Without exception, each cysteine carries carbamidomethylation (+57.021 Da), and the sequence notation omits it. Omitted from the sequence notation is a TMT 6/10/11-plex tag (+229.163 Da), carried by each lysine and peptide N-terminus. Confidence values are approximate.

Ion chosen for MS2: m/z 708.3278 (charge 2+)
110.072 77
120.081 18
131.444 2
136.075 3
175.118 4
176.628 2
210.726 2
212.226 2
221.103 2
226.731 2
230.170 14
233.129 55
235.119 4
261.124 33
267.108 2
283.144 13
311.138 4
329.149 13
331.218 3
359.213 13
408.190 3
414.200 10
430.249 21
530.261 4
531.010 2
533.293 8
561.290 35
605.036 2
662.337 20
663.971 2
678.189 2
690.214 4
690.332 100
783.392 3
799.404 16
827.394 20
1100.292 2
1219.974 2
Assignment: EAMEHPYFY (confidence 0.98)
Modified residues: only the fixed ones
Molecular formula: C64[13C]4H91N12[15N]O18S
Calculated mass: 1414.6430 Da
Bond coverage: 6 of 8
Observed mass: 1414.641 Da
Cleavage: one end was not made by the enzyme
What each peak is: 110.072 immonium H, 120.081 immonium F, 136.075 immonium Y, 230.170 cleaved tag, 233.129 int(PY-CO), 235.119 int(HP), 261.124 int(PY), 267.108 int(EH), 311.138 y2-H2O, 329.149 y2, 331.218 a1, 359.213 b1, 408.190 int(PYF), 414.200 b5 2+, 430.249 b2, 533.293 a3, 561.290 b3, 662.337 a4, 690.332 b4, 827.394 b5

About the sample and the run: The sample comes from Homo sapiens. Recorded for this sample: material: lysate mix of HEK293, K-562, HepG2 cells and placenta; method: kinobeads pull-down, TMT labelled. The enzyme used for digestion was trypsin.